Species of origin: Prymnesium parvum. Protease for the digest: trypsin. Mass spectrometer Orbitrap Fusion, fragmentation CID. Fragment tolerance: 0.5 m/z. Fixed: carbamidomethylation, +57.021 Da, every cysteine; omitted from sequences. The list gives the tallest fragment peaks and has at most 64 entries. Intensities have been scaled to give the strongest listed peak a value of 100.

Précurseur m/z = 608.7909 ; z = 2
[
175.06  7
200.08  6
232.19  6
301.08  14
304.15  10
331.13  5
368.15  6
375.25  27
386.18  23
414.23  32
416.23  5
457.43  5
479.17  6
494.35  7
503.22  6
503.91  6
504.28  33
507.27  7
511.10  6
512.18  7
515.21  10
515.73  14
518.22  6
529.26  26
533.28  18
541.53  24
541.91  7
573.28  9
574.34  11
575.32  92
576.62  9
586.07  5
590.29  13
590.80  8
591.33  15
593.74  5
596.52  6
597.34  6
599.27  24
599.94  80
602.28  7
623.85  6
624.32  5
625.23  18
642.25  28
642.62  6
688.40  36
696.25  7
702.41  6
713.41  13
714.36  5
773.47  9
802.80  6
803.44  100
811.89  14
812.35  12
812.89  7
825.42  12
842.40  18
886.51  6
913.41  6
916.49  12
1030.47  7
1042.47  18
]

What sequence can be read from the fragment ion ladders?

From precursor m/z 608.7909 and charge 2+, the neutral mass comes to 1215.567 Da.

y series | from C-terminus | start H2O + H+ (19.018):
y1 175.06: +156.04 = R
y2 304.15: +129.09 = E
y3 375.25: +71.10 = A
y4 504.28: +129.03 = E
y5 575.32: +71.04 = A
y6 688.40: +113.08 = L/I
y7 803.44: +115.04 = D
y8 916.49: +113.05 = L/I
y9 1030.47: +113.98 = N
Last y ion to whole peptide (MH+): 186.10 = possibly W, or A + D, or E + G, or S + V (order not shown)

b ions: N-terminus first, starting mass one proton (1.007):
b? 301.08: +300.07 = possibly H + Y, or N + W (order not shown)
b? 414.23: +113.15 = L/I
b? 529.26: +115.03 = D
b? 642.25: +112.99 = L/I
b? 713.41: +71.16 = A
b? 842.40: +128.99 = E
b? 913.41: +71.01 = A
b? 1042.47: +129.06 = E
From the final b ion to the whole peptide (MH+ minus water): 156.09 = R

Partial sequence: [186.10 Da]NLDLAEAER. Mass does not tell L from I, so L stands for either.

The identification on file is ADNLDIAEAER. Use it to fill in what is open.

186.10 = AD (calculated 186.064)
The whole peptide comes to 1215.573 Da, against 1215.567 measured.

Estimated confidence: almost certain
Peaks accounted for: 175.06 y1 | 301.08 b3 | 304.15 y2 | 375.25 y3 | 386.18 a4 | 414.23 b4 | 504.28 y4 | 512.18 b5-NH3 | 515.73 y9 2+ | 529.26 b5 | 573.28 y10 2+ | 575.32 y5 | 599.94 p-H2O 2+ | 624.32 b6-H2O | 625.23 b6-NH3 | 642.25 b6 | 688.40 y6 | 696.25 b7-NH3 | 713.41 b7 | 714.36 b7 iso1 | 803.44 y7 | 825.42 b8-NH3 | 842.40 b8 | 913.41 b9 | 916.49 y8 | 1030.47 y9 | 1042.47 b10